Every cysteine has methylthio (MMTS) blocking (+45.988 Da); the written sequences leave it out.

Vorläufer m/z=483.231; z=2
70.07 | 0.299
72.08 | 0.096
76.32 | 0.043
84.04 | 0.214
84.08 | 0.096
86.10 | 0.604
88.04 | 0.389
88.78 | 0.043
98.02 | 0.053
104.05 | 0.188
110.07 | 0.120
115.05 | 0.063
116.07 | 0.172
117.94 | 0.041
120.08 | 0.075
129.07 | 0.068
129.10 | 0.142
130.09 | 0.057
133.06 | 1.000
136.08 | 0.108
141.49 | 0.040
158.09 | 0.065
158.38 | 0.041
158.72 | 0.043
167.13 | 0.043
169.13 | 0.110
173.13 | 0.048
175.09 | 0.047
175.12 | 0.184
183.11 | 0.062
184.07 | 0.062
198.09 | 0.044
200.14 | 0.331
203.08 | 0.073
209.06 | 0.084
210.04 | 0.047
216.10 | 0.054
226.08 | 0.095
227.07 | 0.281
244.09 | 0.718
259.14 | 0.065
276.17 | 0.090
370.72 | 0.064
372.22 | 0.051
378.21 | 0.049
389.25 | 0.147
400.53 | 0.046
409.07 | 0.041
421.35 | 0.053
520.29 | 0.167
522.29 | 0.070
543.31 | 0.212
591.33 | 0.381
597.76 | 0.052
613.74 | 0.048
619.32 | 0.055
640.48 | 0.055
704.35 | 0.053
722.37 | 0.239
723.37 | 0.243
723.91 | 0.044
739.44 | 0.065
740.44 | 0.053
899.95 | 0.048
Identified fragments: imm. Q-NH3 (84.04), imm. L/I (86.10), a1 (88.04), imm. M (104.05), y1-NH3 (158.09), internal MA-CO (175.09), y1 (175.12), internal MA (203.08), a2 (216.10), b2-H2O (226.08), b2-NH3 (227.07), b2 (244.09), y2-NH3 (259.14), y2 (276.17), y3-NH3 (372.22), y3 (389.25), y4 (520.29), y5 (591.33), y6 (722.37)
Possible peptides:
  DQMAMLTR (confident, 99%)
Mods: none
Calculated mass: 964.4470 Da
Matched intensity: 46%
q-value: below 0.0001
Observed mass: 964.447 Da
Stretches of unproven order: D1-Q2

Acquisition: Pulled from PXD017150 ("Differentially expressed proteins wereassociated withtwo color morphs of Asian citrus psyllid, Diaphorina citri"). The sample was taken from Diaphorina citri. Protease: trypsin. Run on Q Exactive.